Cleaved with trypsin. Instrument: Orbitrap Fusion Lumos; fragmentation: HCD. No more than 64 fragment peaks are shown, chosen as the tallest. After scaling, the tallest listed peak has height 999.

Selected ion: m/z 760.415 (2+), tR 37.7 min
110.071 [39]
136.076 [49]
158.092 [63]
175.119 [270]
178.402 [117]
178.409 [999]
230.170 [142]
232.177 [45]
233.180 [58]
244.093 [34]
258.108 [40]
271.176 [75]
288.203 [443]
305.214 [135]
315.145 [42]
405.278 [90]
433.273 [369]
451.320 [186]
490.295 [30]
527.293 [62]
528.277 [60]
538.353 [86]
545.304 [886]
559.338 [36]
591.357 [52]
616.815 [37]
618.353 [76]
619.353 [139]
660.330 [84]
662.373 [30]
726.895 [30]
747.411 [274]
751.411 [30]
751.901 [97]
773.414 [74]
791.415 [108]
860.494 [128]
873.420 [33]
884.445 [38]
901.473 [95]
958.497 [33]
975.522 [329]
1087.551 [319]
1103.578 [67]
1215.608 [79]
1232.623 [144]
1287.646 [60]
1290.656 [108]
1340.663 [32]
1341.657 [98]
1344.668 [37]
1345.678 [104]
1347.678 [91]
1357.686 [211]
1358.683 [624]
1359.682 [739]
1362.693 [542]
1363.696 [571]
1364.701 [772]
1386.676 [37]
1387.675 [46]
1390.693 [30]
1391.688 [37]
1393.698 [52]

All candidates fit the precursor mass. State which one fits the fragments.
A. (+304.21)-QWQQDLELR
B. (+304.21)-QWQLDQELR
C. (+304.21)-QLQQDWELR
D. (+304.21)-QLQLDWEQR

B, sequence (+304.21)-QWQLDQELR. Matches among the b and y ions: 10 for A, 14 for B, 6 for C and 3 for D.

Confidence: 0.99
Marked peaks: y1-NH3+ (158.092); y1+ (175.119); y2-NH3+ (271.176); y2+ (288.203); cleaved tag (305.214); a1+ (405.278); b1+ (433.273); y4-H2O+ (527.293); y4-NH3+ (528.277); y4+ (545.304); a2+ (591.357); b2+ (619.353); y5+ (660.330); b3+ (747.411); precursor-H2O++ (751.411); precursor-NH3++ (751.901); y6+ (773.414); b4+ (860.494); y7-NH3+ (884.445); y7+ (901.473); b5-NH3+ (958.497); b5+ (975.522); y8+ (1087.551); b6+ (1103.578); b7+ (1232.623)